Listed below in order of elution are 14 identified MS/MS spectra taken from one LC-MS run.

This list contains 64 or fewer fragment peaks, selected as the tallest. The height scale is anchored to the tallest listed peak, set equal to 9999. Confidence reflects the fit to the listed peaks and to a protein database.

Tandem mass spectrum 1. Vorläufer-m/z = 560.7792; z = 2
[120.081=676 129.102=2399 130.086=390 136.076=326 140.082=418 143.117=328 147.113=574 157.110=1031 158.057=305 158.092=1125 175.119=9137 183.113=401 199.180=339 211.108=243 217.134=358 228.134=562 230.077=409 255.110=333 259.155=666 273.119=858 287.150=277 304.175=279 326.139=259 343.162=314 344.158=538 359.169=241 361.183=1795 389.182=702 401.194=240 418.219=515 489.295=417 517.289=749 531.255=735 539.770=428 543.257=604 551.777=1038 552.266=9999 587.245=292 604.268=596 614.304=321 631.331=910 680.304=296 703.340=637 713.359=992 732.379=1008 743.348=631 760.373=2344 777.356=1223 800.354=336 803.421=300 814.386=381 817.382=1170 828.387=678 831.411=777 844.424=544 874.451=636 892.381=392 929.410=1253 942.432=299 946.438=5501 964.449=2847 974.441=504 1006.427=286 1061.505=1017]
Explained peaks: {"175.12": "y1+", "361.18": "y3+", "604.27": "y5+", "703.34": "y6+", "817.38": "y7+", "964.45": "y8+", "304.18": "b2+", "418.22": "b3+", "517.29": "b4+", "631.33": "b5+", "760.37": "b6+", "831.41": "b7+", "946.44": "b8+", "157.11": "y1-H2O+", "158.09": "y1-NH3+", "273.12": "y2-NH3+", "344.16": "y3-NH3+", "587.25": "y5-NH3+", "800.35": "y7-NH3+", "287.15": "b2-NH3+", "401.19": "b3-NH3+", "614.30": "b5-NH3+", "743.35": "b6-NH3+", "814.39": "b7-NH3+", "929.41": "b8-NH3+", "489.30": "a4+", "732.38": "a6+", "803.42": "a7+", "551.78": "prec-H2O++", "552.27": "prec-NH3++", "120.08": "Imm-F"}
ID: RFNVNEADR
Probability: 99%
Elemental formula: C46H73N17O16; Theoretical neutral mass: 1119.5421 Da
Probable second peptide in the scan: INDPTQM[Oxidation]ER (2+), giving b2+ 228.13, b3+ 343.16, y5+ 680.30, y6+ 777.36, y7+ 892.38, y8+ 1006.43

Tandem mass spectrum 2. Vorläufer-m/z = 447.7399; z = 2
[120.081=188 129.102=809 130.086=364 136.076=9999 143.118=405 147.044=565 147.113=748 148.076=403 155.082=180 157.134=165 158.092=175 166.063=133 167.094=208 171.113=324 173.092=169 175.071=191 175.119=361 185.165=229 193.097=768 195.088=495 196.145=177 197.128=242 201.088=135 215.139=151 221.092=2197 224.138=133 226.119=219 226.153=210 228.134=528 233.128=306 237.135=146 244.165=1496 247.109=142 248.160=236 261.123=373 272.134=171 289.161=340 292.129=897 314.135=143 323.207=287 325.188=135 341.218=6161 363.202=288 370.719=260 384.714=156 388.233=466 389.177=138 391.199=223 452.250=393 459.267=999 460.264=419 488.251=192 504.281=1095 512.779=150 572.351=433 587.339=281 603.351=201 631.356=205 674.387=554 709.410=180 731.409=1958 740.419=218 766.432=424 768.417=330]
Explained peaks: {"147.11": "y1+", "244.17": "y2+", "341.22": "y3+", "504.28": "y4+", "603.35": "y5+", "674.39": "y6+", "731.41": "y7+", "221.09": "b2+", "292.13": "b3+", "391.20": "b4+", "129.10": "y1-H2O+", "130.09": "y1-NH3+", "226.15": "y2-H2O+", "323.21": "y3-H2O+", "193.10": "a2+", "363.20": "a4+", "143.12": "internal-AV-CO", "171.11": "internal-AV", "228.13": "internal-GAV", "233.13": "internal-YP-CO", "261.12": "internal-YP", "136.08": "Imm-Y"}
ID: YGAVYPPK
Probability: 99%
Elemental formula: C44H63N9O11; Theoretical neutral mass: 893.4647 Da

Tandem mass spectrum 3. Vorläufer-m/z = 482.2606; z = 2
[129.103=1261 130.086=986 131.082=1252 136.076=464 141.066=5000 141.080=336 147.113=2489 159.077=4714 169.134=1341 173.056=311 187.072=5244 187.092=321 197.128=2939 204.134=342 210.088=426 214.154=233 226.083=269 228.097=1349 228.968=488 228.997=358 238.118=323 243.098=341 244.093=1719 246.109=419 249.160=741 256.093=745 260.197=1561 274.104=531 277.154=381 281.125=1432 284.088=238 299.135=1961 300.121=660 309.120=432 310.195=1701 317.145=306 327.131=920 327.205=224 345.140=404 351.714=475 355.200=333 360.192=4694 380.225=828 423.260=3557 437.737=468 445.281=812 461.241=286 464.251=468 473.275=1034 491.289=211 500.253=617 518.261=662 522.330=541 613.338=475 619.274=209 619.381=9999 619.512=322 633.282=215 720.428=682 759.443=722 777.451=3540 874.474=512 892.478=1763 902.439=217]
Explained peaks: {"147.11": "y1+", "260.20": "y2+", "423.26": "y3+", "522.33": "y4+", "619.38": "y5+", "310.20": "y5++", "720.43": "y6+", "777.45": "y7+", "892.48": "y8+", "187.07": "b2+", "244.09": "b3+", "345.14": "b4+", "129.10": "y1-H2O+", "130.09": "y1-NH3+", "351.71": "y6-H2O++", "759.44": "y7-H2O+", "380.23": "y7-H2O++", "874.47": "y8-H2O+", "437.74": "y8-H2O++", "226.08": "b3-H2O+", "327.13": "b4-H2O+", "159.08": "a2+", "317.15": "a4+", "169.13": "internal-PV-CO", "173.06": "internal-DG", "197.13": "internal-PV", "249.16": "internal-YI-CO", "256.09": "internal-DGT-H2O", "274.10": "internal-DGT", "277.15": "internal-YI", "355.20": "internal-GTPV", "360.19": "internal-PVY", "461.24": "internal-TPVY", "473.28": "internal-PVYI", "136.08": "Imm-Y"}
ID: ADGTPVYIK
Probability: 99%
Elemental formula: C44H70N10O14; Theoretical neutral mass: 962.5073 Da

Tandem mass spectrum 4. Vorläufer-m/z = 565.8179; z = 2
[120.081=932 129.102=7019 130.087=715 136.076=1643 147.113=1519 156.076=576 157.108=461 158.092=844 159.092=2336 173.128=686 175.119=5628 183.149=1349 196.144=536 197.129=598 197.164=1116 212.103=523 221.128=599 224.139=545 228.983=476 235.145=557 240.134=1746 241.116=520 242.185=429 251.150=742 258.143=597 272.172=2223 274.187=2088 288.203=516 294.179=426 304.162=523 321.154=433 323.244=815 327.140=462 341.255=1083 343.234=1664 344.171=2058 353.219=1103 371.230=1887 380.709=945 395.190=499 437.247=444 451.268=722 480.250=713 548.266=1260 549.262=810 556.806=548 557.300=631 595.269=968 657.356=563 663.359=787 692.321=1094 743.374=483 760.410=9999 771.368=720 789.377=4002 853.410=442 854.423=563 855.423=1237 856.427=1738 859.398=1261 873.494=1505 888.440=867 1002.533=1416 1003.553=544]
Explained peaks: {"175.12": "y1+", "663.36": "y6+", "760.41": "y7+", "380.71": "y7++", "873.49": "y8+", "437.25": "y8++", "1002.53": "y9+", "258.14": "b2+", "371.23": "b3+", "157.11": "y1-H2O+", "158.09": "y1-NH3+", "743.37": "y7-NH3+", "240.13": "b2-H2O+", "241.12": "b2-NH3+", "353.22": "b3-H2O+", "343.23": "a3+", "556.81": "prec-H2O++", "557.30": "prec-NH3++", "120.08": "Imm-F"}
ID: KEIPGFIGNR
Probability: 99%
Elemental formula: C51H83N15O14; Theoretical neutral mass: 1129.6244 Da

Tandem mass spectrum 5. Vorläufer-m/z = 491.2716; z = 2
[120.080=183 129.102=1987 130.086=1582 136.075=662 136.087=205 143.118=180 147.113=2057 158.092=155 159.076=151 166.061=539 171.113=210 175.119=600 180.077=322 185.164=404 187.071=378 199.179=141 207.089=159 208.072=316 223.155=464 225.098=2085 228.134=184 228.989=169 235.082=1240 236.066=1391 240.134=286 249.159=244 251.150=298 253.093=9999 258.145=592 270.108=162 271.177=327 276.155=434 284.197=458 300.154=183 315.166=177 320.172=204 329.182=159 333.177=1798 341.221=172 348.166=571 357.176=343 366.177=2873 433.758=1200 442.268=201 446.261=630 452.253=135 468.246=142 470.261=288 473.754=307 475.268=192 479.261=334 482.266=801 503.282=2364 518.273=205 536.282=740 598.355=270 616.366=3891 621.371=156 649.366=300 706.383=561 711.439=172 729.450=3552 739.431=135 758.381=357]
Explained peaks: {"147.11": "y1+", "276.16": "y2+", "503.28": "y4+", "251.15": "b2+", "479.26": "b4+", "240.13": "b4++", "706.38": "b6+", "129.10": "y1-H2O+", "130.09": "y1-NH3+", "258.15": "y2-H2O+", "223.16": "a2+", "482.27": "prec-H2O++"}
ID: HLVEVQEK
Probability: 90%
Elemental formula: C43H72N12O14; Theoretical neutral mass: 980.5291 Da

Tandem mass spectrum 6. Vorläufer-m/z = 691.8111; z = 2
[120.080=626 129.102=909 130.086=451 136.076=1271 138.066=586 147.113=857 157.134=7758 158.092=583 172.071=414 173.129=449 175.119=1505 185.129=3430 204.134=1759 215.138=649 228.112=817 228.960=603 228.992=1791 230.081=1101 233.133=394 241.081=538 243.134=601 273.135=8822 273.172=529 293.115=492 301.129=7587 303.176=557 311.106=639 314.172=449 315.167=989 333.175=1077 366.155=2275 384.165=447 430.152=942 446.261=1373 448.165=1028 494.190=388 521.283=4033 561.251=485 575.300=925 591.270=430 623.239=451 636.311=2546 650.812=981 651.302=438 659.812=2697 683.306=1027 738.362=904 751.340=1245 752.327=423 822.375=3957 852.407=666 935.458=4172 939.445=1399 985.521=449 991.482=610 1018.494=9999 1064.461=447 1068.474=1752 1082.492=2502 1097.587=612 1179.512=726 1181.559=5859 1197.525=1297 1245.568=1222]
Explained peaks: {"175.12": "y1+", "303.18": "y3+", "521.28": "y5+", "636.31": "y6+", "751.34": "y7+", "822.38": "y8+", "935.46": "y9+", "1082.49": "y10+", "1245.57": "y11+", "301.13": "b2+", "448.17": "b3+", "561.25": "b4+", "158.09": "y1-NH3+", "1018.49": "y10-CH4SO+", "1181.56": "y11-CH4SO+", "384.17": "b3-CH4SO+", "430.15": "b3-H2O+", "273.14": "a2+", "659.81": "prec-CH4SO++", "311.11": "internal-YM[Oxidation]", "120.08": "Imm-F", "136.08": "Imm-Y"}
ID: HYM[Oxidation]IADDAFAGR
Probability: 99%
Elemental formula: C60H87N17O19S; Theoretical neutral mass: 1381.6085 Da
Probable second peptide in the scan: ALEESNYELEGK (2+), giving y1+ 147.11, b2+ 185.13, y2+ 204.13, b3+ 314.17, y3+ 333.18, y4+ 446.26, y5+ 575.30, y6+ 738.36, y7+ 852.41, y8+ 939.45, y10+ 1197.53

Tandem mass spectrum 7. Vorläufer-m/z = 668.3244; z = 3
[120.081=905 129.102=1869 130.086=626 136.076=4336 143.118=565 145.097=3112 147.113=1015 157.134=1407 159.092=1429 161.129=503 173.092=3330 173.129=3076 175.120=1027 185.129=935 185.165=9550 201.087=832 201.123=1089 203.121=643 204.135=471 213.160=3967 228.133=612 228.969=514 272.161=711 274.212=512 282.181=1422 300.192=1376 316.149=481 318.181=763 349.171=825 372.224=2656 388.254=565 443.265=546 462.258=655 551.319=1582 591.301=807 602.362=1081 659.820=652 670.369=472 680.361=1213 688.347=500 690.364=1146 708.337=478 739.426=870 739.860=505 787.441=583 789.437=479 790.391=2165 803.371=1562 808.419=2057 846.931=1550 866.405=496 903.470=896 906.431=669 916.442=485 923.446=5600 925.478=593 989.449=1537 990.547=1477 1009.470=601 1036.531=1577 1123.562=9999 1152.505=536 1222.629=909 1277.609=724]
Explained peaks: {"147.11": "y1+", "349.17": "y3+", "462.26": "y4+", "591.30": "y5+", "690.36": "y6+", "789.44": "y7+", "1277.61": "y11+", "866.41": "y15++", "173.09": "b2+", "272.16": "b3+", "129.10": "y1-H2O+", "130.09": "y1-NH3+", "145.10": "a2+"}
ID: TAVMVSHNMNEVVELSDK
Probability: 90%
Elemental formula: C83H139N23O30S2; Theoretical neutral mass: 2001.9500 Da

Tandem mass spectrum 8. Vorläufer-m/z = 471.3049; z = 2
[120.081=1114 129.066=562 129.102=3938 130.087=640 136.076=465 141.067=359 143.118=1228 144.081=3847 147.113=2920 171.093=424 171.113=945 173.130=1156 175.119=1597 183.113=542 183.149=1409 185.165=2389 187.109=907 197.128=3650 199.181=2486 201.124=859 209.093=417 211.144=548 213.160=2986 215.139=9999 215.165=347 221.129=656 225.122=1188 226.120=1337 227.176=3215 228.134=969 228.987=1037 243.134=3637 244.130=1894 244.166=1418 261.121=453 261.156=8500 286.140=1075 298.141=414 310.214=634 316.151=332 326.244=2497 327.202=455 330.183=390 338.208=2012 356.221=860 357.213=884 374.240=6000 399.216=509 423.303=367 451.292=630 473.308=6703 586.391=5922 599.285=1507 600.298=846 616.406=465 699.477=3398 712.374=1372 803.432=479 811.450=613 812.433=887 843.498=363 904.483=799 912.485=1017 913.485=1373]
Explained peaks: {"147.11": "y1+", "261.16": "y2+", "374.24": "y3+", "473.31": "y4+", "586.39": "y5+", "699.48": "y6+", "243.13": "b2+", "356.22": "b3+", "129.10": "y1-H2O+", "130.09": "y1-NH3+", "244.13": "y2-NH3+", "357.21": "y3-NH3+", "225.12": "b2-H2O+", "338.21": "b3-H2O+", "451.29": "b4-H2O+", "215.14": "a2+", "185.17": "internal-LV-CO", "199.18": "internal-LL-CO", "213.16": "internal-LV", "227.18": "internal-LL", "228.13": "internal-IN", "326.24": "internal-LLV", "327.20": "internal-VIN"}
ID: ELLLVINK
Probability: 99%
Elemental formula: C44H80N10O12; Theoretical neutral mass: 940.5957 Da

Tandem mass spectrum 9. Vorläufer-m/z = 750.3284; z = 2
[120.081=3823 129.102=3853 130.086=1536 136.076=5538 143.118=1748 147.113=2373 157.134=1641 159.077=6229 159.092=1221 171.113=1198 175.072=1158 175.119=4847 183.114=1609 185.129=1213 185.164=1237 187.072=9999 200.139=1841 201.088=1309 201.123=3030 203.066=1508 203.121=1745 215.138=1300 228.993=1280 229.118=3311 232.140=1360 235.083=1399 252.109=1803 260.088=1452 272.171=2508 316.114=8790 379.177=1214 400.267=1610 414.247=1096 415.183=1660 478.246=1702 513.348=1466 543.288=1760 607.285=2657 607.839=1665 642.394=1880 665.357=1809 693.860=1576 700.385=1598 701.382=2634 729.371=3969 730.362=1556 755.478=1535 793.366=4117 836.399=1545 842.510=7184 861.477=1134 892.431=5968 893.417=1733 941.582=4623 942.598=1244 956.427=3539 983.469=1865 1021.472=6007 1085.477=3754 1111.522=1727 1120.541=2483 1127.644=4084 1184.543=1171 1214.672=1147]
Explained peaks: {"175.12": "y1+", "232.14": "y2+", "379.18": "y3+", "478.25": "y4+", "607.29": "y5+", "793.37": "y6+", "956.43": "y7+", "1085.48": "y8+", "1184.54": "y9+", "187.07": "b2+", "316.11": "b3+", "415.18": "b4+", "414.25": "y4-CH4SO+", "543.29": "y5-CH4SO+", "729.37": "y6-CH4SO+", "892.43": "y7-CH4SO+", "1021.47": "y8-CH4SO+", "1120.54": "y9-CH4SO+", "159.08": "a2+", "136.08": "Imm-Y", "159.09": "Imm-W"}
ID: DAEVEYWEVM[Oxidation]GR
Probability: 99%
Elemental formula: C65H94N16O23S; Theoretical neutral mass: 1498.6398 Da

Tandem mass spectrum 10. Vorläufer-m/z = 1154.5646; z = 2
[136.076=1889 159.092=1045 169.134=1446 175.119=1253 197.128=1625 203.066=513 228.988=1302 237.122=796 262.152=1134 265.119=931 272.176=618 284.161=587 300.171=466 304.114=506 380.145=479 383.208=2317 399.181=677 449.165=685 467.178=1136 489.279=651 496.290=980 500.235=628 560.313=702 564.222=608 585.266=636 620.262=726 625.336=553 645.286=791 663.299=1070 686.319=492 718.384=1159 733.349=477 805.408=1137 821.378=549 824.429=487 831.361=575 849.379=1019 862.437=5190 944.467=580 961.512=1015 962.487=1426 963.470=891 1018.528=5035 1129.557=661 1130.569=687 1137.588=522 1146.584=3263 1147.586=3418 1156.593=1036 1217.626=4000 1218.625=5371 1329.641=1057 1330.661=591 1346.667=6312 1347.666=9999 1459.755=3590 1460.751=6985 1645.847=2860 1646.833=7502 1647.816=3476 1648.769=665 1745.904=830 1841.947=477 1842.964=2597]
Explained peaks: {"175.12": "y1+", "262.15": "y2+", "489.28": "y4+", "560.31": "y5+", "718.38": "y7+", "805.41": "y8+", "862.44": "y9+", "961.51": "y10+", "1018.53": "y11+", "1146.58": "y12+", "1217.63": "y13+", "1346.67": "y14+", "1459.76": "y15+", "1645.85": "y16+", "1841.95": "y18+", "265.12": "b2+", "380.15": "b3+", "467.18": "b4+", "663.30": "b6+", "849.38": "b7+", "1129.56": "y12-NH3+", "1329.64": "y14-NH3+", "449.17": "b4-H2O+", "645.29": "b6-H2O+", "831.36": "b7-H2O+", "237.12": "a2+", "821.38": "a7+", "169.13": "internal-PV-CO", "197.13": "internal-PV", "203.07": "internal-DS", "272.18": "internal-WI-CO", "284.16": "internal-SPV", "300.17": "internal-WI", "304.11": "internal-TDS", "383.21": "internal-PVW", "496.29": "internal-PVWI", "625.34": "internal-PVWIE", "136.08": "Imm-Y", "159.09": "Imm-W", "1130.57": "y12-NH3+ M+1", "1147.59": "y12+ M+1", "1218.63": "y13+ M+1", "1347.67": "y14+ M+1"}
ID: YTDSPVWIEAQGVGSGTANLSR
Probability: 99%
Elemental formula: C100H154N28O35; Theoretical neutral mass: 2307.1131 Da

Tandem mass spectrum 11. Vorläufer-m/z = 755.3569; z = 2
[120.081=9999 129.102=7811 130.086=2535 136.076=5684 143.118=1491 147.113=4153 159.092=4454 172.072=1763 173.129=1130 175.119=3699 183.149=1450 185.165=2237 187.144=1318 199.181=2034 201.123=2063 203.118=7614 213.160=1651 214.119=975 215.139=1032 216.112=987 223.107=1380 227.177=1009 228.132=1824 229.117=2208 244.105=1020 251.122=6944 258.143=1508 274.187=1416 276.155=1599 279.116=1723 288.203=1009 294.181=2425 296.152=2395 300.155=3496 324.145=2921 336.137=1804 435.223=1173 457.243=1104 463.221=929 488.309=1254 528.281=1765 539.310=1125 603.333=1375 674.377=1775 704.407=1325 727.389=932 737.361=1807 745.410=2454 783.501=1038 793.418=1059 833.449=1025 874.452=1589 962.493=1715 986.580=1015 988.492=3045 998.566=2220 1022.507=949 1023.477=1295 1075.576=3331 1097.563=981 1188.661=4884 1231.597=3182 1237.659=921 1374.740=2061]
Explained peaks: {"147.11": "y1+", "276.16": "y2+", "488.31": "y4+", "603.33": "y5+", "674.38": "y6+", "745.41": "y7+", "874.45": "y8+", "988.49": "y9+", "1231.60": "y11+", "279.12": "b2+", "336.14": "b3+", "129.10": "y1-H2O+", "130.09": "y1-NH3+", "258.14": "y2-H2O+", "727.39": "y7-H2O+", "251.12": "a2+", "300.16": "internal-ADL", "120.08": "Imm-F", "159.09": "Imm-W"}
ID: FMGWNEAADLVEK
Probability: 99%
Elemental formula: C68H100N16O21S; Theoretical neutral mass: 1508.6970 Da

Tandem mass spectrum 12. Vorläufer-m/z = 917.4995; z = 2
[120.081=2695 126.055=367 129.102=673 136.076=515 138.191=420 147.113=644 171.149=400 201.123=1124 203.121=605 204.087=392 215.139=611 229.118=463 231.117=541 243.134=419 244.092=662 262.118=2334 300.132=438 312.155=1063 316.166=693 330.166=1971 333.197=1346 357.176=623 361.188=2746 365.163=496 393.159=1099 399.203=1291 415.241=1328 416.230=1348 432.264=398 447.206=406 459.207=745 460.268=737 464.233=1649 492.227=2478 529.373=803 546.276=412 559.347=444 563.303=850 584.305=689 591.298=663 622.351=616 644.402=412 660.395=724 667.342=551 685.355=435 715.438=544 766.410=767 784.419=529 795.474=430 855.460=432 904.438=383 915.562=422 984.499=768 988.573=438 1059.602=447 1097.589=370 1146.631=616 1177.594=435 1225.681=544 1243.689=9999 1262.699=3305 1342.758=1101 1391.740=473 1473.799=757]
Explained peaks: {"147.11": "y1+", "529.37": "y5+", "644.40": "y6+", "715.44": "y7+", "915.56": "y9+", "1262.70": "y12+", "1391.74": "y13+", "215.14": "b2+", "330.17": "b3+", "129.10": "y1-H2O+", "312.16": "b3-H2O+", "136.08": "Imm-Y"}
ID: LTDIEPSYSIADGILVK
Probability: 99%
Elemental formula: C83H136N18O28; Theoretical neutral mass: 1832.9771 Da

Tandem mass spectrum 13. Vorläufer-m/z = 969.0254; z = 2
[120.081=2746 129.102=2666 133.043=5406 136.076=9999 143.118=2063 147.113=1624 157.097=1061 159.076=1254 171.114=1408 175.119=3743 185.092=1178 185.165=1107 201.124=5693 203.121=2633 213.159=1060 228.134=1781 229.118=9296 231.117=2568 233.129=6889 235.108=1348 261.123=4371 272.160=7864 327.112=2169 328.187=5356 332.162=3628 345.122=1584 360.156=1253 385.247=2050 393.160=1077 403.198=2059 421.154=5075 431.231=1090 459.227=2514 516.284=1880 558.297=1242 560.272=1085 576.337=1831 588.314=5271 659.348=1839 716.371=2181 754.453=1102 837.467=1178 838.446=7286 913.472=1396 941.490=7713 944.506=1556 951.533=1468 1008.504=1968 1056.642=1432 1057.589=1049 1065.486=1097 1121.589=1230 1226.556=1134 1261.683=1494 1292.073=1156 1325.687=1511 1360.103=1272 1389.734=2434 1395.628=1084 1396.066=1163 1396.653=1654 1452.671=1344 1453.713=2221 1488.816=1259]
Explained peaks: {"147.11": "y1+", "576.34": "y6+", "1008.50": "y10+", "1121.59": "y11+", "1325.69": "y13+", "159.08": "b2+", "272.16": "b3+", "385.25": "b4+", "129.10": "y1-H2O+", "944.51": "y10-CH4SO+", "1057.59": "y11-CH4SO+", "1261.68": "y13-CH4SO+", "1389.73": "y15-CH4SO+", "1488.82": "y16-CH4SO+", "120.08": "Imm-F"}
ID: SALIVGAGFIGM[Oxidation]EVGASLTK
Probability: 90%
Elemental formula: C86H145N21O27S; Theoretical neutral mass: 1936.0339 Da

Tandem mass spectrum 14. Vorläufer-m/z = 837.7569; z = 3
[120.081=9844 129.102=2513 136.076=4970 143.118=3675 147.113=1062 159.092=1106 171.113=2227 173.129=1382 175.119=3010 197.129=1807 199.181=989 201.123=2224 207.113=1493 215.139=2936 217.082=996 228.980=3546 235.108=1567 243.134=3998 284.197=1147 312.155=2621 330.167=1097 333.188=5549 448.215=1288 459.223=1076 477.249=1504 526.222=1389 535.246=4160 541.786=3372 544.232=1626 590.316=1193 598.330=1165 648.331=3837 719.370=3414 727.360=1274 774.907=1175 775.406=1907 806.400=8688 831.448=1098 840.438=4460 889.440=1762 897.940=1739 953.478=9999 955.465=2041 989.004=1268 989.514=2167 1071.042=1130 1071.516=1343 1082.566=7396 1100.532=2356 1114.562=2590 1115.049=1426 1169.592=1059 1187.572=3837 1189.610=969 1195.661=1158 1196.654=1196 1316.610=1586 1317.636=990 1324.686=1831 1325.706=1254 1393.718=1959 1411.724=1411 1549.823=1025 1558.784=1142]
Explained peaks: {"175.12": "y1+", "333.19": "y3+", "448.22": "y4+", "535.25": "y5+", "648.33": "y6+", "719.37": "y7+", "806.40": "y8+", "953.48": "y9+", "1100.53": "y10+", "1187.57": "y11+", "1316.61": "y12+", "727.36": "b6+", "840.44": "b7+", "1082.57": "b9+", "541.79": "b9++", "1195.66": "b10+", "598.33": "b10++", "1324.69": "b11+", "1411.72": "b12+", "1558.78": "b13+", "989.00": "b17++", "989.51": "y18-NH3++", "1393.72": "b12-H2O+", "173.13": "internal-LS-CO", "201.12": "internal-LS", "207.11": "internal-SF-CO", "215.14": "internal-LE-CO", "217.08": "internal-ES", "235.11": "internal-SF", "243.13": "internal-LE", "312.16": "internal-LES-H2O", "330.17": "internal-LES", "120.08": "Imm-F", "1196.65": "b10+ M+1"}
ID: MDNRPLILELESFFSALSDGTR
Probability: 99%
Elemental formula: C110H175N29O36S; Theoretical neutral mass: 2510.2475 Da

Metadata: Conditions of this sample: organism: Metallosphaera javensis; material: whole cells; treatment: none (host monoculture). The protein sample was treated with trypsin for digestion. Mass spectrometer Orbitrap Exploris 480, fragmentation HCD.